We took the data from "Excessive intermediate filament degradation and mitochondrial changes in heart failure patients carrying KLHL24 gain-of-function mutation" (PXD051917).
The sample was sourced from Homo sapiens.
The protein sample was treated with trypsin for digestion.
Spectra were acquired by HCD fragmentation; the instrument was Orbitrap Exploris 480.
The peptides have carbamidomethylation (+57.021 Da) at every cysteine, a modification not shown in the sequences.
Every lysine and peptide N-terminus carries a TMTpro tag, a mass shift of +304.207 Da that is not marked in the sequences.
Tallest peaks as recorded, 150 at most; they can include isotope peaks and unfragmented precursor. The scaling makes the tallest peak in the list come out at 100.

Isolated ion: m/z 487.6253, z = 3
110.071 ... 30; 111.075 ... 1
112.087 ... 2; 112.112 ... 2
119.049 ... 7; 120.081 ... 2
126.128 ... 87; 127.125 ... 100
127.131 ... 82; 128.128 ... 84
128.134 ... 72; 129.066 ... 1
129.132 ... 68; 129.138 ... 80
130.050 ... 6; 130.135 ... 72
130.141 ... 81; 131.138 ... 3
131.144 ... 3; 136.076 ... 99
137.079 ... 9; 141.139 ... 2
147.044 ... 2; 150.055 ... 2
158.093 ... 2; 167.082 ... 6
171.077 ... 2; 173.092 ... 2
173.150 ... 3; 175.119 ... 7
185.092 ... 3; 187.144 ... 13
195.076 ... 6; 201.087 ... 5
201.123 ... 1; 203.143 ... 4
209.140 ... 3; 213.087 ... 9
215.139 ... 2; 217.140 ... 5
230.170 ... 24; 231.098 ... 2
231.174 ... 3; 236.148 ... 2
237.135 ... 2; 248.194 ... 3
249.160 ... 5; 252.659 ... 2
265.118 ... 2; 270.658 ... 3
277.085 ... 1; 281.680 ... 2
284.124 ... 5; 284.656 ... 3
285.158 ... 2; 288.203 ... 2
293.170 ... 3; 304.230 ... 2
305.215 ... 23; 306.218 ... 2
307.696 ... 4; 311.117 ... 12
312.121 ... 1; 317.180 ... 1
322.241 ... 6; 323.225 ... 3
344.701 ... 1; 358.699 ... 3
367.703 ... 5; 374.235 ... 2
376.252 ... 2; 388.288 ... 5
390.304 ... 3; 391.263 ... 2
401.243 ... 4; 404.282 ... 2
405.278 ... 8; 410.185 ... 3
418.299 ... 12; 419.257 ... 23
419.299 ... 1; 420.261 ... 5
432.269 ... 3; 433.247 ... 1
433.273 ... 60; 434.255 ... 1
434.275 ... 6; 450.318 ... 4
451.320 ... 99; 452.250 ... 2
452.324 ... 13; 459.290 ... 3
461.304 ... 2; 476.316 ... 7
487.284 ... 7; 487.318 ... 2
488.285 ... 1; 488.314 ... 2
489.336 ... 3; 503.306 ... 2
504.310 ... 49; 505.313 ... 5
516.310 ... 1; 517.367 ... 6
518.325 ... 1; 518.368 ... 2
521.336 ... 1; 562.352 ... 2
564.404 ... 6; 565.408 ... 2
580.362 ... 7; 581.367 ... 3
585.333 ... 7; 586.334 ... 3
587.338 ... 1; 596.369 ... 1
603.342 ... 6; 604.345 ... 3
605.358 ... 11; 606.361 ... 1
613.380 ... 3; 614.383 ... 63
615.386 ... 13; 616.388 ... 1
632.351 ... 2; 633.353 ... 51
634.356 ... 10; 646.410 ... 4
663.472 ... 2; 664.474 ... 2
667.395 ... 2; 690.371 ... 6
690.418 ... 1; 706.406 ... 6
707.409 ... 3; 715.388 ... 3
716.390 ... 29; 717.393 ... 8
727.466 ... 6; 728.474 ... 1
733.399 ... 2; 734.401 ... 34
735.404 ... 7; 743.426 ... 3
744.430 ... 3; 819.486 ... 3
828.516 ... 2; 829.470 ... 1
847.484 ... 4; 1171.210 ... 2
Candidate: QAETLYK (confidence 99%)
Elemental formula: C54[13C]14H111N11[15N]4O19; Calculated mass: 1459.8532 Da; Precursor error: +0.6 ppm; Cleavages seen: 6 of 6; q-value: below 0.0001; Protein: Kinesin light chain 1 (KLC1, Q07866); Position in protein: 399-405; Taxon: Homo sapiens; Measured neutral mass: 1459.854 Da; Order not shown by the fragments: none
Peak assignments:
- 451.320: y1
- 614.383: y2
- 307.696: y2++
- 727.466: y3
- 828.516: y4
- 433.273: b1
- 504.310: b2
- 633.353: b3
- 734.401: b4
- 847.484: b5
- 596.369: y2-H2O
- 716.390: b4-H2O
- 829.470: b5-H2O
- 405.278: a1
- 476.316: a2
- 605.358: a3
- 706.406: a4
- 819.486: a5
- 173.092: internal AE-CO
- 187.144: internal TL-CO
- 201.087: internal AE
- 213.087: internal ET-H2O
- 215.139: internal TL
- 231.098: internal ET
- 136.076: immonium Y
- 305.215: cleaved tag
- 126.128: reporter
- 127.125: reporter
- 127.131: reporter
- 128.128: reporter
- 128.134: reporter
- 129.132: reporter
- 129.138: reporter
- 130.135: reporter
- 130.141: reporter
- 131.138: reporter
- 131.144: reporter
- 137.079: immonium Y iso1
- 306.218: cleaved tag iso1
- 434.275: b1 iso1
- 452.324: y1 iso1
- 505.313: b2 iso1
- 606.361: a3 iso1
- 615.386: y2 iso1
- 616.388: y2 iso2
- 634.356: b3 iso1
- 707.409: a4 iso1
- 717.393: b4-H2O iso1
- 728.474: y3 iso1
- 735.404: b4 iso1